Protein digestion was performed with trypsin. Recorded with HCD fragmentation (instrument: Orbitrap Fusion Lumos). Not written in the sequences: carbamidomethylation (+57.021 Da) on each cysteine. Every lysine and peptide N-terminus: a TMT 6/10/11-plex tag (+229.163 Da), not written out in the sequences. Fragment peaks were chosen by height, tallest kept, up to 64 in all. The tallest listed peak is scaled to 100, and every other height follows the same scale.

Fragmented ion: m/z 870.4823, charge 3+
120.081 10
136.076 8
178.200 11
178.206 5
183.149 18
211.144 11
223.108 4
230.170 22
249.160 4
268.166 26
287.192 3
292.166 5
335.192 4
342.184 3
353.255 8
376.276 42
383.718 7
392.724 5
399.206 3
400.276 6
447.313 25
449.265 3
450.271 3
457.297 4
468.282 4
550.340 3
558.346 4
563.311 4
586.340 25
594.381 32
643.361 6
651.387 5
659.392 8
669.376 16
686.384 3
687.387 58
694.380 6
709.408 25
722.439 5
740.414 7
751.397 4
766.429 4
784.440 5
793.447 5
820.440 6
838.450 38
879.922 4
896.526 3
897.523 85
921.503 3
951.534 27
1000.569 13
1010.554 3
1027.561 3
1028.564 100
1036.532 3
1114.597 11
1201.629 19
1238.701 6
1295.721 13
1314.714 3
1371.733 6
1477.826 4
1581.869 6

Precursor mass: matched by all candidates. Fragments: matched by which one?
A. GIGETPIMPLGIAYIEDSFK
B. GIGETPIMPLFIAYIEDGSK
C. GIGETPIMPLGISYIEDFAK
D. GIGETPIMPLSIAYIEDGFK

C

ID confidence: 99%
Ions assigned:
120.08: F immonium
136.08: Y immonium
183.15: internal-PI-CO
211.14: internal-PI
230.17: intact tag
268.17: internal-PLG
287.19: b1
342.18: internal-PIM
376.28: y1
399.21: internal-MPLG
400.28: b2
447.31: y2
457.30: b3
468.28: internal-PLGIS
558.35: a4
586.34: b4
594.38: y3
659.39: a5
669.38: b5-H2O
687.39: b5
709.41: y4
766.43: b6-H2O
784.44: b6
820.44: y5-H2O
838.45: y5
897.52: b7
951.53: y6
1000.57: a8
1010.55: b8-H2O
1028.56: b8
1114.60: y7
1201.63: y8
1238.70: b10
1295.72: b11
1314.71: y9
1371.73: y10
1477.83: b13-H2O
1581.87: y12